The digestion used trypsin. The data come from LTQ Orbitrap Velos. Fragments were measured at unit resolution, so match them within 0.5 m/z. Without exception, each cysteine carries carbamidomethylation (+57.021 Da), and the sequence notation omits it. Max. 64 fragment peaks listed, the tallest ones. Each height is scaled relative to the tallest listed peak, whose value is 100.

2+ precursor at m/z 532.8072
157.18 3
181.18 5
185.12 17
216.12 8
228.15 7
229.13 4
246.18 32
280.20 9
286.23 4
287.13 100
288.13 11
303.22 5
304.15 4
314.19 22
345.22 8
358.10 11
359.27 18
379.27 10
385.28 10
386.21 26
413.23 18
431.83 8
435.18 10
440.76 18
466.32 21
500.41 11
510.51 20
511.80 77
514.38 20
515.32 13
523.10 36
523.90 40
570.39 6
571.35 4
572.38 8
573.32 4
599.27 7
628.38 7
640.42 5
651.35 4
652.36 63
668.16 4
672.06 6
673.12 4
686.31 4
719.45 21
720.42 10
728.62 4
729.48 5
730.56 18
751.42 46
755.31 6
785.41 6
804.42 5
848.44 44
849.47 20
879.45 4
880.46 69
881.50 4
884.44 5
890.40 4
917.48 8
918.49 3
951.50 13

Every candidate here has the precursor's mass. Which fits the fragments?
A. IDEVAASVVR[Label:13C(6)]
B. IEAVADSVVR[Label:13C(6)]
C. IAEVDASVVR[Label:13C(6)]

Candidate C, IAEVDASVVR[Label:13C(6)].

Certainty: very high
Identified fragments: 181.18 [y1]; 280.20 [y2]; 379.27 [y3]; 466.32 [y4]; 652.36 [y6]; 751.42 [y7]; 880.46 [y8]; 440.76 [y8^2]; 951.50 [y9]; 185.12 [b2]; 314.19 [b3]; 413.23 [b4]; 599.27 [b6]; 686.31 [b7]; 785.41 [b8]; 884.44 [b9]; 431.83 [y8-H2O^2]; 157.18 [a2]; 286.23 [a3]; 385.28 [a4]; 523.90 [parent-H2O^2]; 881.50 [y8+i]